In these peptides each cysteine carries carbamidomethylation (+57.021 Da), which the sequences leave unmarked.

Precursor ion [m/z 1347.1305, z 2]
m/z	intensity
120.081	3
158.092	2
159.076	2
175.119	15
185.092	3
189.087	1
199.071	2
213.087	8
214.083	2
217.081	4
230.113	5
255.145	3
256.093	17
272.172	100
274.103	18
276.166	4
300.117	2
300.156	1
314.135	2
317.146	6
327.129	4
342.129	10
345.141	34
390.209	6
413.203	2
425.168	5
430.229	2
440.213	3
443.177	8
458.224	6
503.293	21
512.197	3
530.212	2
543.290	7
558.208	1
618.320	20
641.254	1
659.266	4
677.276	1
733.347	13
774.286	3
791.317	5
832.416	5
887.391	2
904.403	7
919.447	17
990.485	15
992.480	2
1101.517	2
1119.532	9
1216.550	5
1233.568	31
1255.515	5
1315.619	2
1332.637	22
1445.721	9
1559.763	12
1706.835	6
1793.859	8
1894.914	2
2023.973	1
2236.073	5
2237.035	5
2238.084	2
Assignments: 345.141: b4, 1233.568: y11, 1332.637: y12, 503.293: y4, 618.320: y5, 274.103: b3, 256.093: b3-H2O, 919.447: y8, 175.119: y1, 990.485: y9, 733.347: y6, 1559.763: y14, 342.129: internal PDE, 1119.532: y10, 1445.721: y13, 1793.859: y16, 443.177: internal PDET, 213.087: internal PD, 317.146: a4, 390.209: y3, 1706.835: y15, 458.224: b5, 832.416: y7, 230.113: internal TGA, 1216.550: y11-NH3, 217.081: b2, 276.166: y2, 327.129: b4-H2O, 185.092: internal PD-CO, 120.081: imm. F, 440.213: b5-H2O, 430.229: a5, 530.212: internal PDETS, 1894.914: y17, 159.076: internal TG, 1101.517: y10-H2O, 1315.619: y12-NH3, 158.092: y1-NH3, 199.071: b2-H2O, 677.276: internal PDETSF, 189.087: a2
Shortlist:
1. DTGALPDETSFNLVNEASVDDLNTR (prob. 99%)
Molecular formula: C112H177N31O46
Theoretical neutral mass: 2692.2464 Da
Mass error: +0.0 ppm
Intensity explained: 68%
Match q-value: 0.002
Observed mass: 2692.246 Da
Residues the ladder does not order: D1-T2, P6-E8

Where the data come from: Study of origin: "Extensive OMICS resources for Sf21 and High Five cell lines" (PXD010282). The study covers Spodoptera frugiperda and Trichoplusia ni. Experimental condition: strain: Sf21; material: cells; extract: tryptic peptides, high pH reversed-phase prefractionated; method: MaxQuant Andromeda peak list, HCD FTMS. Enzymatic digestion was performed using trypsin. Charge deconvolution was applied to those fragments whose charge was readable.